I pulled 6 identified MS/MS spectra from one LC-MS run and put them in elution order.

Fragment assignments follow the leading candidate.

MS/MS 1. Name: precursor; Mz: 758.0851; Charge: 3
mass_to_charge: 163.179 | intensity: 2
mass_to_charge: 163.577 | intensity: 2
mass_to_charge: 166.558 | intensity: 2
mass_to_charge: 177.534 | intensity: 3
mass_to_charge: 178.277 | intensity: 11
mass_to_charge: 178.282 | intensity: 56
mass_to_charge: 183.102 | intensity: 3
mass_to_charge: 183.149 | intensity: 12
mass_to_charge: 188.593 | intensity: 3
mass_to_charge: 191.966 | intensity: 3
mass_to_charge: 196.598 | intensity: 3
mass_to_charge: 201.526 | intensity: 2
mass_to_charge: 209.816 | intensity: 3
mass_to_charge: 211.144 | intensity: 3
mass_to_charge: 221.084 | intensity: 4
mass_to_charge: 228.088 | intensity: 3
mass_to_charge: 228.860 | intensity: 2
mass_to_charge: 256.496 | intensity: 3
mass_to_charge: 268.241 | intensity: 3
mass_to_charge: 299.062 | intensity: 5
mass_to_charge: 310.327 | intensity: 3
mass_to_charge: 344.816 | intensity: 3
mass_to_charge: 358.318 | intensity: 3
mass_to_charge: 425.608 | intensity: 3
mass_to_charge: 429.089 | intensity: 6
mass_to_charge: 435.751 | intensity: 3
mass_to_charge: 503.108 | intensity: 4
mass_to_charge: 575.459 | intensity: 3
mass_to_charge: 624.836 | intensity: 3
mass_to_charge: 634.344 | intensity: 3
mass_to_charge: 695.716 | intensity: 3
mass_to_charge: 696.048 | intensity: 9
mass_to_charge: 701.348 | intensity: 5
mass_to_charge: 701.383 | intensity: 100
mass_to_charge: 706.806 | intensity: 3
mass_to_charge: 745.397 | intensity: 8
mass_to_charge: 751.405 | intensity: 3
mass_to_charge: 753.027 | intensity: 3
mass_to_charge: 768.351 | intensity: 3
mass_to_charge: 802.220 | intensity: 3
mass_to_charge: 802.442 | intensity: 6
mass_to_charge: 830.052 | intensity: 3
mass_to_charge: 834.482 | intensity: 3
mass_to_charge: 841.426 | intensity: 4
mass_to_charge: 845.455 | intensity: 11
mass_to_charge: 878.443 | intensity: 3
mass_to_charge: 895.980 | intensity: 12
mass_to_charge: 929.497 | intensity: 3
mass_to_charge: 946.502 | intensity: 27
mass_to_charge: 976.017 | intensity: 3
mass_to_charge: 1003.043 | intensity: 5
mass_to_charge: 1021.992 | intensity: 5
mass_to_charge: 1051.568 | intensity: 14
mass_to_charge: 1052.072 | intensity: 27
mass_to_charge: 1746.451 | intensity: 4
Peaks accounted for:
* 745.397 = y13²⁺
* 845.455 = y15²⁺
* 895.980 = y16²⁺
* 946.502 = y17²⁺
* 1003.043 = y18²⁺
* 1051.568 = y19²⁺
* 701.383 = y19³⁺
* 1052.072 = y19²⁺ M+1
Ranking:
  GIPLTTSIAALNRDTNLQAFR: highly likely
Chemical formula: C99H166N30O31
Monoisotopic mass: 2271.2335 Da
Precursor error: -0.0 ppm
Intensity explained: 47%
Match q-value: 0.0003

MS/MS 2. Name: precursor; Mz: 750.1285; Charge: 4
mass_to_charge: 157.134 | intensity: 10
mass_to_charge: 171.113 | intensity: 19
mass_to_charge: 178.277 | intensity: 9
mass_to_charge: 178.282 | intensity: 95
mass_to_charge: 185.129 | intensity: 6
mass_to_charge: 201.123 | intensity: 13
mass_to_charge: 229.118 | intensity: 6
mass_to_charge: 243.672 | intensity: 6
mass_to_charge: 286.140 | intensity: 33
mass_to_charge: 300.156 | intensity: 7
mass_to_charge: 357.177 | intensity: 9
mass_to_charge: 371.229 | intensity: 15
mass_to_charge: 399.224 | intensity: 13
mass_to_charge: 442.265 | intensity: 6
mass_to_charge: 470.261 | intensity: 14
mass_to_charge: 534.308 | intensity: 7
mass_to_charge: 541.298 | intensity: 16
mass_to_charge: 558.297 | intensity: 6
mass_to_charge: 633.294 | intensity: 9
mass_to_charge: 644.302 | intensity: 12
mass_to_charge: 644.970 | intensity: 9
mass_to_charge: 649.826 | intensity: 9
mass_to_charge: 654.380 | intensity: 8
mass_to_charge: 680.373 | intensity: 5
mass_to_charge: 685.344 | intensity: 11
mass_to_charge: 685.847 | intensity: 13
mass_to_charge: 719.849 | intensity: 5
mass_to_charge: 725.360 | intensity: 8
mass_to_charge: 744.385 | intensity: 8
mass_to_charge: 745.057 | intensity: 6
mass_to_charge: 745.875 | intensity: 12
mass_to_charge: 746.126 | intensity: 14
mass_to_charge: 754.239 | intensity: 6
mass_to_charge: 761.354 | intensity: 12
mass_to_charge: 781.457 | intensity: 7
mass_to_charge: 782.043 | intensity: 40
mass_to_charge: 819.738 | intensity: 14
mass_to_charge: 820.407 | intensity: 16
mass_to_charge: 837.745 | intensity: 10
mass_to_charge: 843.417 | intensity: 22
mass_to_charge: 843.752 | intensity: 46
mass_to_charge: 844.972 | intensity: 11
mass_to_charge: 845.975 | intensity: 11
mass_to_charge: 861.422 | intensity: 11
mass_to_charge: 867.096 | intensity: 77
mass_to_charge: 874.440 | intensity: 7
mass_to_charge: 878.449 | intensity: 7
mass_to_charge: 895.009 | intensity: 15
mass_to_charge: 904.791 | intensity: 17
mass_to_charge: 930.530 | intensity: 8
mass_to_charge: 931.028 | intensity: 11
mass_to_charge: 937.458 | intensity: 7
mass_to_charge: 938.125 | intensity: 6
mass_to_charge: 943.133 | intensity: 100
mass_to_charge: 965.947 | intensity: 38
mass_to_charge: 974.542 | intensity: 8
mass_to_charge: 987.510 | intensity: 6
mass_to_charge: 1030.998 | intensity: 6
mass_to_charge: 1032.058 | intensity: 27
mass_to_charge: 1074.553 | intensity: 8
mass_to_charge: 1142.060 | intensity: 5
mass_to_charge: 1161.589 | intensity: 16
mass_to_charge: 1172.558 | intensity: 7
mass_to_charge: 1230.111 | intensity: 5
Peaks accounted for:
* 633.294 = y5
* 761.354 = y6
* 874.440 = y7
* 1074.553 = y9
* 1161.589 = y10
* 649.826 = y11²⁺
* 685.344 = y12²⁺
* 965.947 = y17²⁺
* 644.302 = y17³⁺
* 1172.558 = y21²⁺
* 782.043 = y21³⁺
* 819.738 = y22³⁺
* 843.417 = y23³⁺
* 867.096 = y24³⁺
* 904.791 = y25³⁺
* 943.133 = y26³⁺
* 171.113 = b2
* 286.140 = b3
* 399.224 = b4
* 470.261 = b5
* 541.298 = b6
* 654.380 = b7
* 534.308 = b11²⁺
* 371.229 = a4
* 442.265 = a5
* 745.875 = p-NH3⁴⁺
* 157.134 = internal-IA-CO
* 185.129 = internal-IA
* 201.123 = internal-SL
* 229.118 = internal-LD
* 300.156 = internal-DIA
* 357.177 = internal-ALGD
* 685.847 = y12²⁺ M+1
* 746.126 = p-NH3⁴⁺ M+1
* 843.752 = y23³⁺ M+1
Ranking:
  GLDIAALGDIKPSDFDAHSSLIQNETNR: almost certain
Chemical formula: C128H205N37O46
Monoisotopic mass: 2996.4839 Da
Precursor error: +0.3 ppm
Intensity explained: 66%
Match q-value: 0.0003

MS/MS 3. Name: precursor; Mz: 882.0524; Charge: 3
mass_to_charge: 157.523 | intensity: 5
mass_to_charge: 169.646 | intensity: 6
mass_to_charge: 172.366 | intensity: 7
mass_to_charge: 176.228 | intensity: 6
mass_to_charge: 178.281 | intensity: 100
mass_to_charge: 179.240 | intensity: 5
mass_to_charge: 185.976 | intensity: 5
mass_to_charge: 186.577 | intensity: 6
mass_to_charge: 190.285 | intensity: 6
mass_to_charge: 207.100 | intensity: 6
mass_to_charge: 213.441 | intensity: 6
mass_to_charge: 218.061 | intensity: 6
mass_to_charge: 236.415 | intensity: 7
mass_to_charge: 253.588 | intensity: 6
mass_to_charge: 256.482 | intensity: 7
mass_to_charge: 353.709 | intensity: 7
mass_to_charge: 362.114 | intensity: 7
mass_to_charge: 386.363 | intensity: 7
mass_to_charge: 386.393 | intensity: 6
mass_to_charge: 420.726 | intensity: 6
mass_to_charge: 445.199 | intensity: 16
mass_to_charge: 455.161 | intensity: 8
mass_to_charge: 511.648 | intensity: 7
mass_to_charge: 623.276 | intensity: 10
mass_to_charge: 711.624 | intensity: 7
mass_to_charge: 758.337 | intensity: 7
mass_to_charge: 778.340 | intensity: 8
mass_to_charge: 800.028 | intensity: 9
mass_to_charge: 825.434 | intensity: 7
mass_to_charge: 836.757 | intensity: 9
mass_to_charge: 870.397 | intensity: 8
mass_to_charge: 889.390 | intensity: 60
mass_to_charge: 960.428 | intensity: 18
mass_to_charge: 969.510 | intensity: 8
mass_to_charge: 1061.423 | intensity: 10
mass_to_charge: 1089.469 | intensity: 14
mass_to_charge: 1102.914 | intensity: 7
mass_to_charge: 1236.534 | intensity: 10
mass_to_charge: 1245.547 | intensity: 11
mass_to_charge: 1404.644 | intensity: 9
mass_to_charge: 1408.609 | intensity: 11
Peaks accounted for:
* 889.390 = y7
* 445.199 = y7²⁺
* 960.428 = y8
* 1089.469 = y9
* 1236.534 = y10
* 758.337 = b6
* 1061.423 = b8
* 1245.547 = b10
* 1408.609 = b11
Ranking:
  IWEEAEC[+71.0371]EIAYFEAPEEETER: highly likely

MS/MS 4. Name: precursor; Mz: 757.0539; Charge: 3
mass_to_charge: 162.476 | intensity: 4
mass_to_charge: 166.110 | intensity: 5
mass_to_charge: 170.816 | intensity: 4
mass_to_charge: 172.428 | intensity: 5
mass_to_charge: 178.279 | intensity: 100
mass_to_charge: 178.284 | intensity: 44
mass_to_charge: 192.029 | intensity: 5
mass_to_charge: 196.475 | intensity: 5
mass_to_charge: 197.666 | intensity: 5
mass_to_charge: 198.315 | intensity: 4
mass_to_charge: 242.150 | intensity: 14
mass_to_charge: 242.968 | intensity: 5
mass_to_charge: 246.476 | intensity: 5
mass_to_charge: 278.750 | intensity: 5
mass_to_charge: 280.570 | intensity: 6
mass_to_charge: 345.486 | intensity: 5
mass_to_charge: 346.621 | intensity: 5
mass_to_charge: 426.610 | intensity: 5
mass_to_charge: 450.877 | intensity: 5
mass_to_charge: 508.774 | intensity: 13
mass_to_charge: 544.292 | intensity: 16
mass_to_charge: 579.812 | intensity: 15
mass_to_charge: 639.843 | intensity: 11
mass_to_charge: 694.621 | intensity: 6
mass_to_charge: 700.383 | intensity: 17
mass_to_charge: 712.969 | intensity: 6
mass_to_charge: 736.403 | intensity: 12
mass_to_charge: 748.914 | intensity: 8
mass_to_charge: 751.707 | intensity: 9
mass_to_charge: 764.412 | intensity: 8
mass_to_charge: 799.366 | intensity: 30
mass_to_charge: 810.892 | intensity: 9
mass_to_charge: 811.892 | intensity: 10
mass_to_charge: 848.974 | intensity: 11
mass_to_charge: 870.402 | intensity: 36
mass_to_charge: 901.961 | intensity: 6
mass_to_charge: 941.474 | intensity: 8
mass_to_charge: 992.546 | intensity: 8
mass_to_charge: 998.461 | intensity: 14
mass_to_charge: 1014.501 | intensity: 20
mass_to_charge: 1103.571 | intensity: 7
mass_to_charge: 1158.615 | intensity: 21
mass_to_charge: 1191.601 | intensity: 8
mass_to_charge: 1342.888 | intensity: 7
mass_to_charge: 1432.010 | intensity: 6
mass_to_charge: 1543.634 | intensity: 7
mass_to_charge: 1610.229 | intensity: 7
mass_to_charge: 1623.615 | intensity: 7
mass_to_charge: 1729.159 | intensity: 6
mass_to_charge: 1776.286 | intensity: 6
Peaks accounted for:
* 799.366 = y7
* 870.402 = y8
* 998.461 = y9
* 508.774 = b9²⁺
* 544.292 = b10²⁺
* 1158.615 = b11
* 579.812 = b11²⁺
* 700.383 = b13²⁺
* 764.412 = b15²⁺
Ranking:
  KEINALEFAAALQAGVDM(ox)AYK: highly likely
Chemical formula: C101H161N25O32S
Monoisotopic mass: 2268.1460 Da
Precursor error: -2.7 ppm
Intensity explained: 29%
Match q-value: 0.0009

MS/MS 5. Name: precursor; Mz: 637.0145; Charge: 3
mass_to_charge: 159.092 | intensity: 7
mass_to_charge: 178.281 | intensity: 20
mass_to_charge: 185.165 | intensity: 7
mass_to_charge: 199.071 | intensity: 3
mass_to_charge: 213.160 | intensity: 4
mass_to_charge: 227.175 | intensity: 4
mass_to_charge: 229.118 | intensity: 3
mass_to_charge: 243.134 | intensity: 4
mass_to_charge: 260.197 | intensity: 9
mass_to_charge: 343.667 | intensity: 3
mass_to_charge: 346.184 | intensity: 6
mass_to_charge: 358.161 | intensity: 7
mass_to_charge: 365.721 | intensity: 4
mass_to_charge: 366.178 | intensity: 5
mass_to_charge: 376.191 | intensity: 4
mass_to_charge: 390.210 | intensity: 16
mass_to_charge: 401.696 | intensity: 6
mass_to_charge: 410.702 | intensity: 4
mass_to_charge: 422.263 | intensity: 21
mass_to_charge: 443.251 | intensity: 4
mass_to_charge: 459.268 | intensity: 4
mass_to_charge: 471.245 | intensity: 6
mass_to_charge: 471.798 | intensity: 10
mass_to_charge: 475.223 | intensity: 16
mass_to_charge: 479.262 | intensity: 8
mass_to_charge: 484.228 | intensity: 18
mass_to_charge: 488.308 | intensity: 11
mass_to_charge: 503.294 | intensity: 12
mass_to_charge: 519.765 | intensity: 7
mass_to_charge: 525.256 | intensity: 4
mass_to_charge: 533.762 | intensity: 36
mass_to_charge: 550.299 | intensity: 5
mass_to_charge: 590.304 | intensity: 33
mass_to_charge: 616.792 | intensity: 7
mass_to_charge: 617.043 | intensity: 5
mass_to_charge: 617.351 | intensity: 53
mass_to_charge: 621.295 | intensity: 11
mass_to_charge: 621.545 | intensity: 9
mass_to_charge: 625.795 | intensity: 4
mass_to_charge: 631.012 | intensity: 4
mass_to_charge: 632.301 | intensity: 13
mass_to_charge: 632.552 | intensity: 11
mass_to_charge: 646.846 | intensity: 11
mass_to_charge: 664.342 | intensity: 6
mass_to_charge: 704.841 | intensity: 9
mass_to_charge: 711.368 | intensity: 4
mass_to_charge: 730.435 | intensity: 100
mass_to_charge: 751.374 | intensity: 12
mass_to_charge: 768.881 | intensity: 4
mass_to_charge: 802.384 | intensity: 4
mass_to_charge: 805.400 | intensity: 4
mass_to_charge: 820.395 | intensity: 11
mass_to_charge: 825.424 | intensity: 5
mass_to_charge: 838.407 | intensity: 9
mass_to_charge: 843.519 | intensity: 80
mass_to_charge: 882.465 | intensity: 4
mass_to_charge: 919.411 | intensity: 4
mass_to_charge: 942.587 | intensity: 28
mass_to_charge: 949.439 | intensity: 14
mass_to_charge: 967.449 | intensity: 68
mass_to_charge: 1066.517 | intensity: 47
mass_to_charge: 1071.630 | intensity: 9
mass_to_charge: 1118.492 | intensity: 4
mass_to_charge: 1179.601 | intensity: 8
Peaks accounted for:
* 260.197 = y2
* 488.308 = y4
* 617.351 = y5
* 730.435 = y6
* 365.721 = y6²⁺
* 843.519 = y7
* 422.263 = y7²⁺
* 942.587 = y8
* 471.798 = y8²⁺
* 1071.630 = y9
* 229.118 = b2
* 366.178 = b3
* 479.262 = b4
* 550.299 = b5
* 664.342 = b6
* 751.374 = b7
* 376.191 = b7²⁺
* 838.407 = b8
* 967.449 = b9
* 484.228 = b9²⁺
* 1066.517 = b10
* 533.762 = b10²⁺
* 1179.601 = b11
* 590.304 = b11²⁺
* 646.846 = b12²⁺
* 711.368 = b13²⁺
* 768.881 = b14²⁺
* 825.424 = b15²⁺
* 820.395 = b8-H2O
* 410.702 = b8-H2O²⁺
* 949.439 = b9-H2O
* 475.223 = b9-H2O²⁺
* 631.012 = p-H2O³⁺
* 185.165 = internal-VI-CO
* 213.160 = internal-VI
* 227.175 = internal-IL
* 243.134 = internal-LE
* 358.161 = internal-LED
* 471.245 = internal-ILED
Ranking:
  DLHLANSSEVILEDILK: almost certain
Chemical formula: C84H141N21O29
Monoisotopic mass: 1908.0204 Da
Precursor error: +0.7 ppm
Intensity explained: 79%
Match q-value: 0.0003

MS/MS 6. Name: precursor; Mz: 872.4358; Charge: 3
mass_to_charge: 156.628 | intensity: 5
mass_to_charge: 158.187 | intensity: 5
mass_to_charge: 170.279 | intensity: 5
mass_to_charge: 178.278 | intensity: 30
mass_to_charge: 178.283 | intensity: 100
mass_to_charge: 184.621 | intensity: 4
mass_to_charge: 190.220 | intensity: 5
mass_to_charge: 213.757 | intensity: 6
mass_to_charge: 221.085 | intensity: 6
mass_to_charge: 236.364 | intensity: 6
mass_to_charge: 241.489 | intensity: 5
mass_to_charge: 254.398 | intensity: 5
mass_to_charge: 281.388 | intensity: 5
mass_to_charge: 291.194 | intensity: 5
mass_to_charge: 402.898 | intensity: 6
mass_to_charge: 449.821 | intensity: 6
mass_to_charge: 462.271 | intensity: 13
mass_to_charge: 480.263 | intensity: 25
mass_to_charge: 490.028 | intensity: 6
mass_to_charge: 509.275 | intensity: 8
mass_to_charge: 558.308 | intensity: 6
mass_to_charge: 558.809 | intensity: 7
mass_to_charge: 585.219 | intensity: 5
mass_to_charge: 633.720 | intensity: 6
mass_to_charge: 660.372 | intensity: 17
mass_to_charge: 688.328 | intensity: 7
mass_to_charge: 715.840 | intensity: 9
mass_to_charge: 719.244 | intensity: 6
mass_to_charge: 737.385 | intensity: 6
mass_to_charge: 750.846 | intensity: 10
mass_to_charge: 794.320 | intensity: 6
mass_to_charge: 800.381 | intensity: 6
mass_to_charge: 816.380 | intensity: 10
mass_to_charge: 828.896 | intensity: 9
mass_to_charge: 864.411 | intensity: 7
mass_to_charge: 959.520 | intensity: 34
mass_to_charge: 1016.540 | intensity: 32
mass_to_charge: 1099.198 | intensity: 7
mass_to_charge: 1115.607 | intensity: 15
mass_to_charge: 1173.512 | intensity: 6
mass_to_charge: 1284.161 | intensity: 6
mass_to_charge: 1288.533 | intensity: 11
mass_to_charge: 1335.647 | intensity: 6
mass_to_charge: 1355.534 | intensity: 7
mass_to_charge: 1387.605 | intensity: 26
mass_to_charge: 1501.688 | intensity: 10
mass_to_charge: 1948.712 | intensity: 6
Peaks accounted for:
* 462.271 = y4
* 660.372 = y6
* 959.520 = y9
* 480.263 = y9²⁺
* 1016.540 = y10
* 1115.607 = y11
* 558.308 = y11²⁺
* 1173.512 = b9
* 1288.533 = b10
* 1387.605 = b11
* 750.846 = b12²⁺
* 800.381 = b13²⁺
* 828.896 = b14²⁺
* 558.809 = y11²⁺ M+1
Ranking:
  DFEDVFEKYDVIVGPTTPTPAFK: highly likely
Chemical formula: C123H179N25O38
Monoisotopic mass: 2614.2843 Da
Precursor error: +0.5 ppm
Intensity explained: 40%
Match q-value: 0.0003

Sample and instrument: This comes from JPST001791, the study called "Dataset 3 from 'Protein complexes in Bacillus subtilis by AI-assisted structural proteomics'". organism=Bacillus subtilis subsp. subtilis str. 168. The proteins underwent trypsin digestion. Instrument: Orbitrap Fusion Lumos.